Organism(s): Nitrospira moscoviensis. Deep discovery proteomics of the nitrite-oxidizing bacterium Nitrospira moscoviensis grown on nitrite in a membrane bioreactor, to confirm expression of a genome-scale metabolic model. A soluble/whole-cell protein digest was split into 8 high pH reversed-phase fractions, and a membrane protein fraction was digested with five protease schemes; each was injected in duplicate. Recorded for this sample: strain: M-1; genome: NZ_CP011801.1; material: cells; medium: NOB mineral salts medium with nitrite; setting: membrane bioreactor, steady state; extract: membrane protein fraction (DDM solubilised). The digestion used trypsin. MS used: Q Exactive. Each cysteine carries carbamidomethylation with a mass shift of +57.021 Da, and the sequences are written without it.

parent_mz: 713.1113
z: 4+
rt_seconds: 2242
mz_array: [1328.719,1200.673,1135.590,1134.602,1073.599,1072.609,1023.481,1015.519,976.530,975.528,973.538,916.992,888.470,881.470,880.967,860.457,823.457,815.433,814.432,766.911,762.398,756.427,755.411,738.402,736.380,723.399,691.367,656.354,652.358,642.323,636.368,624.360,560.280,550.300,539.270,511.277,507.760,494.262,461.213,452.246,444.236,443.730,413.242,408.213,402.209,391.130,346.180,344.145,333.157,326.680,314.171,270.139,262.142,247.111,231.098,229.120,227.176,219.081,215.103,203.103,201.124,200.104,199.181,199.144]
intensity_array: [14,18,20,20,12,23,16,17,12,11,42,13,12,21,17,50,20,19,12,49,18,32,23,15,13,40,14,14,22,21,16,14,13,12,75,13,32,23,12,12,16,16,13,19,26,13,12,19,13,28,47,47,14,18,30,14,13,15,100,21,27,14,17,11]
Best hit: DVVVM[+15.9949]AGDGGTADIGFQQVLHSWFRK
ID confidence: very strong
Elemental formula: C127H193N35O38S | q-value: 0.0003 | Source protein: 2-oxoacid:ferredoxin oxidoreductase, beta subunit (forB, A0A0K2G8D4) | Organism: Nitrospira moscoviensis | Precursor neutral mass: 2848.416 Da | Residues whose order the peaks leave open: D1-V2, A6-A12, W23-K26
Fragment annotation: 215.103 (b2), 860.457 (y6), 766.911 (y12²⁺), 314.171 (b3), 973.538 (y7), 723.399 (y5), 1072.609 (y8), 881.470 (y14²⁺ M+1), 823.457 (y13²⁺), 1200.673 (y9), 880.967 (y14²⁺), 1015.519 (y18-NH3²⁺), 636.368 (y4), 738.402 (y11²⁺), 1328.719 (y10), 656.354 (y10-NH3²⁺), 333.157 (int. GFQ), 560.280 (b5), 391.130 (int. M[+15.9949]AGD), 413.242 (b4), 346.180 (int. VVM[+15.9949]), 461.213 (int. GFQQ)